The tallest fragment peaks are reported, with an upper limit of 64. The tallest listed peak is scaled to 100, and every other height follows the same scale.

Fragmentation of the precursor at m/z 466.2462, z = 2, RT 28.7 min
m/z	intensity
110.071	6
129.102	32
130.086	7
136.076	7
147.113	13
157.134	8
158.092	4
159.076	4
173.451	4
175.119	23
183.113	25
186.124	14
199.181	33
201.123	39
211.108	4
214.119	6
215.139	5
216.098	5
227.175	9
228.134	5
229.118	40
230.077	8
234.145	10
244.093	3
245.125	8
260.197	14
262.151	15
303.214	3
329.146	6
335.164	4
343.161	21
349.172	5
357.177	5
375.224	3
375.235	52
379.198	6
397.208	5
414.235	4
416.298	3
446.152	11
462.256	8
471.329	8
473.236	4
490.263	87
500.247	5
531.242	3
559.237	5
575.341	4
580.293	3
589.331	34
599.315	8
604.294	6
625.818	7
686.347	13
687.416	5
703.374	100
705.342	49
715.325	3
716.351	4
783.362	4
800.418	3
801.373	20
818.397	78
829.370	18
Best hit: LDNVDLSR (99%)
Calculated monoisotopic mass: 930.4771 Da | Precursor error: +0.8 ppm | Backbone bonds with an ion: 7 of 7 | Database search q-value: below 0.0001 | Source protein: ATP-dependent RNA helicase RhlE (rhlE2, A0AA86APU0) | Species: Sulfurospirillum multivorans | Measured neutral mass: 930.478 Da | Order not fixed by the main ion series: none
Ions assigned: y6 703.374, y4 490.263, y7 818.397, y3 375.235, b2 229.118, a2 201.123, y5 589.331, y1 175.119, b3 343.161, y7-NH3 801.373, y2 262.151, internal NV-CO 186.124, y6-NH3 686.347, internal DN 230.077, y2-NH3 245.125, internal NV 214.119, internal DNV 329.146, y4-NH3 473.236, y1-NH3 158.092, b2-H2O 211.108

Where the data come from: The study covers Sulfurospirillum multivorans and Sulfurospirillum cavolei NBRC 109482. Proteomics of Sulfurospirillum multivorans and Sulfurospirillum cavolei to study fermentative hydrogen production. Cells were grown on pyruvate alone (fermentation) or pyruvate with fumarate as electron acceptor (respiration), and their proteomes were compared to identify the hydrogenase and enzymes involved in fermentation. Experimental condition: material: cells; extract: crude extract, short SDS gel cleanup. Proteolytic enzyme: trypsin. Which instrument and fragmentation? Orbitrap Fusion and HCD.